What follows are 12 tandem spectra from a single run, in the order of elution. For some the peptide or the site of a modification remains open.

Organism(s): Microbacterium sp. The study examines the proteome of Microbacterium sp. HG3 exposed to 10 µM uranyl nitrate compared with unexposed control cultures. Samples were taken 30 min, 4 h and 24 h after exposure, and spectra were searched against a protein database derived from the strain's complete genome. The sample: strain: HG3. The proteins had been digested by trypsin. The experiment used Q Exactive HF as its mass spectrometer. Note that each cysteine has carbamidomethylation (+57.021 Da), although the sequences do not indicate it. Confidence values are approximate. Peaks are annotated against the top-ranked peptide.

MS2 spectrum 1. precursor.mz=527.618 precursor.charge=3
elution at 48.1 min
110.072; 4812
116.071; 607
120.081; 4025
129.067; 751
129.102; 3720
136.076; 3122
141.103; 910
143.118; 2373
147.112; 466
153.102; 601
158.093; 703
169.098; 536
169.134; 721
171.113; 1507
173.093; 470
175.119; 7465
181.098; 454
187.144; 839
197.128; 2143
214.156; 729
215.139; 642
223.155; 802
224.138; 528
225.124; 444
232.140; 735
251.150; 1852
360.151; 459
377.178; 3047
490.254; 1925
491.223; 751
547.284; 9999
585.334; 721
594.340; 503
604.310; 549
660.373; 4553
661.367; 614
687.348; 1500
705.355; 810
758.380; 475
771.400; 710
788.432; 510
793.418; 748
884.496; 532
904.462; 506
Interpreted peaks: y1 at 175.119, y3 at 377.178, y4 at 490.254, y5 at 547.284, y6 at 660.373, y7 at 788.432, b7 at 793.418, y1-NH3 at 158.093, y3-NH3 at 360.151, y7-NH3 at 771.400, b2-H2O at 224.138, b2-NH3 at 225.124, b4-NH3 at 491.223, b5-NH3 at 604.310, b6-NH3 at 705.355, b8-NH3 at 904.462, a2 at 214.156, internal-LG-CO at 143.118, internal-LG at 171.113, internal-TA at 173.093, internal-LT-CO at 187.144, internal-LT-H2O at 197.128, internal-LT at 215.139, internal-HL-CO at 223.155, internal-HL at 251.150, imm H at 110.072
Interpretation: QLEHLTAQLGLSDR
Estimated confidence: high
Mods: none
Theoretical neutral mass: 1579.8318 Da
Matched intensity: 70%

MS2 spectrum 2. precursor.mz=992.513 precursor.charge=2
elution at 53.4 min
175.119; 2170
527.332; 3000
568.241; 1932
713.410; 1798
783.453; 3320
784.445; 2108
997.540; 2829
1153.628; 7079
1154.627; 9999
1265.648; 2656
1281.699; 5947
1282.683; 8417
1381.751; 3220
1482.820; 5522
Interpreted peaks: y1 at 175.119, y5 at 527.332, y8 at 783.453, y10 at 997.540, y12 at 1153.628, y13 at 1281.699, y12 13C at 1154.627
Interpretation: SDAGTATVQGVDVAANPVGVR
Estimated confidence: high
Mods: none
Theoretical neutral mass: 1983.0021 Da
Matched intensity: 57%

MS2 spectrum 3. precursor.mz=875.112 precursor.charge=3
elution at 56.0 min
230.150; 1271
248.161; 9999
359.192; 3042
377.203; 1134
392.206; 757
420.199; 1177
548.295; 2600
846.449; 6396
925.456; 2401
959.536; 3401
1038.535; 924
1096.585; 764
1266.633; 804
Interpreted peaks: y2 at 248.161, y3 at 377.203, y8 at 846.449, y9 at 959.536, y10 at 1096.585, b5 at 420.199, b6 at 548.295, b9 at 925.456, b10 at 1038.535, b12 at 1266.633, y2-H2O at 230.150, y3-H2O at 359.192, a5 at 392.206
Interpretation: GAGPHKDYVLLDCTHLGAEVLETK
Estimated confidence: high
Mods: only the fixed ones
Theoretical neutral mass: 2622.3112 Da
Matched intensity: 100%
Source protein: Succinate dehydrogenase flavoprotein subunit (sdhA, A0A4Y4B7Z2)

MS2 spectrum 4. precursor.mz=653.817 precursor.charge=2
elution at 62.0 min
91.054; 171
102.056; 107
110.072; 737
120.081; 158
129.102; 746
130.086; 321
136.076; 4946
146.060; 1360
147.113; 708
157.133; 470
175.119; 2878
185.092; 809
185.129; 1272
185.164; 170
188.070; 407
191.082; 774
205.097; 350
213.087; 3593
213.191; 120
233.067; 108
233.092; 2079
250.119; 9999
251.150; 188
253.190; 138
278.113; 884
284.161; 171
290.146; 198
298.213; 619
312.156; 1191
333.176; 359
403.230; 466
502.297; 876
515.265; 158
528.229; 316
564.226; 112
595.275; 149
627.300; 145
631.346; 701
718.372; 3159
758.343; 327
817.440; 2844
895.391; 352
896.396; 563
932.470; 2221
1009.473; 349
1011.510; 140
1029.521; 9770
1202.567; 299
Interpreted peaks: y1 at 175.119, y2 at 290.146, y3 at 403.230, y4 at 502.297, y5 at 631.346, y6 at 718.372, y7 at 817.440, y8 at 932.470, y9 at 1029.521, y9 2+ at 515.265, b2 at 278.113, y9-H2O at 1011.510, a2 at 250.119, internal-PD-CO at 185.092, internal-PD at 213.087, internal-PDV at 312.156, internal-PDVSE at 528.229, internal-PDVSEV at 627.300, imm E at 102.056, imm Y at 136.076
Interpretation: NYPDVSEVLDR
Estimated confidence: very high
Mods: none
Theoretical neutral mass: 1305.6201 Da
Matched intensity: 77%
Source protein: Isoleucine--tRNA ligase (ileS, A0A4Y4B5N8)
Probably mixed in: IALLHYFDGEK (2+), giving y1 at 147.113, b2 at 185.129, b3 at 298.213, y3 at 333.176, y5 at 595.275, y7 at 895.391

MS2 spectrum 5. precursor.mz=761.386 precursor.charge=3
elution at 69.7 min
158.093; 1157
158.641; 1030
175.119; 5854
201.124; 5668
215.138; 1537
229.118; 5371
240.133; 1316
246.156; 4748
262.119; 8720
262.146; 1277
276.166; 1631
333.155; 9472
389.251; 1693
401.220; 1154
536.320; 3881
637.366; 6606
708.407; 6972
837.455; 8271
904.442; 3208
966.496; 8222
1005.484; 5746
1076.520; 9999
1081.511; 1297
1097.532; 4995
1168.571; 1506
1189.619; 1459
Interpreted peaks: y1 at 175.119, y2 at 276.166, y3 at 389.251, y4 at 536.320, y5 at 637.366, y6 at 708.407, y7 at 837.455, y8 at 966.496, y9 at 1097.532, y10 at 1168.571, y1-NH3 at 158.093, b2-H2O at 240.133, internal-TI at 215.138
Interpretation: EKTIAVVGGGDSAMEEATFLTR
Estimated confidence: high
Mods: none
Theoretical neutral mass: 2281.1260 Da
Matched intensity: 48%

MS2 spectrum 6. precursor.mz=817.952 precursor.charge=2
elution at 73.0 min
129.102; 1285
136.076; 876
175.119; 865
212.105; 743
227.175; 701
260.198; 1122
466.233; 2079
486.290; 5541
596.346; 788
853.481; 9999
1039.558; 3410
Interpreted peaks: y2 at 260.198, y4 at 486.290, y8 at 853.481, y9 at 1039.558, b6 at 596.346, y1-H2O at 129.102, b5-NH3 at 466.233, internal-PN at 212.105
Interpretation: LTGPNLWPAAQPELK
Estimated confidence: high
Mods: none
Theoretical neutral mass: 1633.8828 Da
Matched intensity: 91%

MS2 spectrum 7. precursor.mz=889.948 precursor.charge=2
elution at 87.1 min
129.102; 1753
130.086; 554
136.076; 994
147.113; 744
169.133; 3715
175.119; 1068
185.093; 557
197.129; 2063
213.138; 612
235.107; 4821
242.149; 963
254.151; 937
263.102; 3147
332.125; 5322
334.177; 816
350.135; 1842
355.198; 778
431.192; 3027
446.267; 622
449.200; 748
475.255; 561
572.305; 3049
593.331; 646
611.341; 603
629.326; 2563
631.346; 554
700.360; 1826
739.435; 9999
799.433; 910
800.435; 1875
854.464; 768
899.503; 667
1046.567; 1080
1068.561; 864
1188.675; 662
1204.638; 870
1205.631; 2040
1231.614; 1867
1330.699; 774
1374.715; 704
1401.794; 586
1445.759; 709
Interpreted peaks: y1 at 147.113, y4 at 446.267, y7 at 739.435, y8 at 854.464, y10 at 1068.561, y11 at 1231.614, y12 at 1330.699, b2 at 263.102, b3 at 350.135, b4 at 449.200, y1-H2O at 129.102, y1-NH3 at 130.086, b3-H2O at 332.125, b4-H2O at 431.192, a2 at 235.107, internal-PV-CO at 169.133, internal-PV at 197.129, internal-FSV at 334.177, internal-PPVEAV at 593.331, imm Y at 136.076
Interpretation: DFSVVYDVDPPVEAVK
Estimated confidence: very high
Mods: none
Theoretical neutral mass: 1777.8774 Da
Matched intensity: 65%
Source protein: ABC transporter ATP-binding protein (NMQ05_01790, A0ACD4B7H5)

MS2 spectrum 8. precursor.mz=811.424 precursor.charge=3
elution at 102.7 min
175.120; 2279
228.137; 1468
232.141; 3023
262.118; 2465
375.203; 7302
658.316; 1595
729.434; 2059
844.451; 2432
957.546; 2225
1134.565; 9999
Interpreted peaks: y1 at 175.120, y2 at 232.141, y7 at 729.434, y8 at 844.451, y9 at 957.546, b2 at 228.137, b3 at 375.203, b6 at 658.316
Interpretation: QVFPDAPAISASGSFIDEGVLVGR
Estimated confidence: high
Mods: none
Theoretical neutral mass: 2431.2383 Da
Matched intensity: 64%

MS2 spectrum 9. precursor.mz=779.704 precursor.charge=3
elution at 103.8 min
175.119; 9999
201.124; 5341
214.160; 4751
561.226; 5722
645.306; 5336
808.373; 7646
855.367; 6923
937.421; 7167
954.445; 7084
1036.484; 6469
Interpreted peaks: y1 at 175.119, y5 at 645.306, y6 at 808.373, y7 at 937.421, y8 at 1036.484, b7 at 855.367, b8 at 954.445, internal-VT at 201.124
Interpretation: VCHTIDEVVTFVEYFGEHR
Estimated confidence: high
Mods: only the fixed ones
Theoretical neutral mass: 2336.0896 Da
Matched intensity: 84%

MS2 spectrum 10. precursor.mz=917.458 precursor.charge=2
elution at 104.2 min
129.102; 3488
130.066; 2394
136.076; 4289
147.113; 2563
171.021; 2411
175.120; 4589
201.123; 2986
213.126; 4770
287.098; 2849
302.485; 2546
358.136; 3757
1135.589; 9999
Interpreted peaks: y1 at 147.113, y11 at 1135.589, b3 at 287.098, b4 at 358.136, y1-H2O at 129.102
Interpretation: DGNAVELPVFGSVAEAMK
Estimated confidence: low

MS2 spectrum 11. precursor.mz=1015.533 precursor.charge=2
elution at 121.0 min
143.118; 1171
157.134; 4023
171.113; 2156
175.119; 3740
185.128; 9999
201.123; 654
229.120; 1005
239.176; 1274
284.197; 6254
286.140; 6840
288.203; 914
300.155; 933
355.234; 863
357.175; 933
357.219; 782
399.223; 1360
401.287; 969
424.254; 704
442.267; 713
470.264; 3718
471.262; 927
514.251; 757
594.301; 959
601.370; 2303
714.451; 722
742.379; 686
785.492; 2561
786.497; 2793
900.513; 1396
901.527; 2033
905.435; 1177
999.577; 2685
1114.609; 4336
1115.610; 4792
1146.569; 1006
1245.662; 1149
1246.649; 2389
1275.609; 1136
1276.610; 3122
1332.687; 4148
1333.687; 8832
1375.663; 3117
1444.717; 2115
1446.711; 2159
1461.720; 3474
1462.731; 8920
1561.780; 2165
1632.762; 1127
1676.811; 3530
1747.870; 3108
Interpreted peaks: y1 at 175.119, y2 at 288.203, y3 at 401.287, y5 at 601.370, y6 at 714.451, y7 at 785.492, y8 at 900.513, y9 at 999.577, y10 at 1114.609, y11 at 1245.662, y12 at 1332.687, y13 at 1461.720, b2 at 185.128, b3 at 284.197, b4 at 355.234, b5 at 470.264, y13-NH3 at 1444.717, a2 at 157.134, a5 at 442.267, internal-VE-CO at 201.123, internal-VE at 229.120, internal-DAL at 300.155, y10 13C at 1115.610
Interpretation: ALVADVESMDVDALAEIIR
Estimated confidence: very high
Mods: none
Theoretical neutral mass: 2029.0402 Da
Matched intensity: 49%
Probably mixed in: GIDIDAAVEEIYFGQFSR (2+), giving b2 at 171.113, b3 at 286.140, b4 at 399.223, b5 at 514.251, y5 at 594.301, y10 at 1275.609

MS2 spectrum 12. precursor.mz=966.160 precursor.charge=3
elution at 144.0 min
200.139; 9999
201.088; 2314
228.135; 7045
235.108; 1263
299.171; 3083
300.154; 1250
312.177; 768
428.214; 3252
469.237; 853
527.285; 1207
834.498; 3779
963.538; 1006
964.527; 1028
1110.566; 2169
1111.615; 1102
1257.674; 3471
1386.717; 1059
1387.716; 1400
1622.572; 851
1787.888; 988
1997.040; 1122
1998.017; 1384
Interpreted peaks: y2 at 312.177, y7 at 834.498, y8 at 963.538, y10 at 1257.674, y11 at 1386.717, y17 at 1997.040, b2 at 228.135, b3 at 299.171, b4 at 428.214, b5 at 527.285, b10 at 1110.566, a2 at 200.139, internal-AE at 201.088, internal-AEV at 300.154, y11 13C at 1387.716
Interpretation: NIAEVLEMPIEEAAEFFEPIQAIHR
Estimated confidence: high
Mods: none
Theoretical neutral mass: 2895.4477 Da
Matched intensity: 85%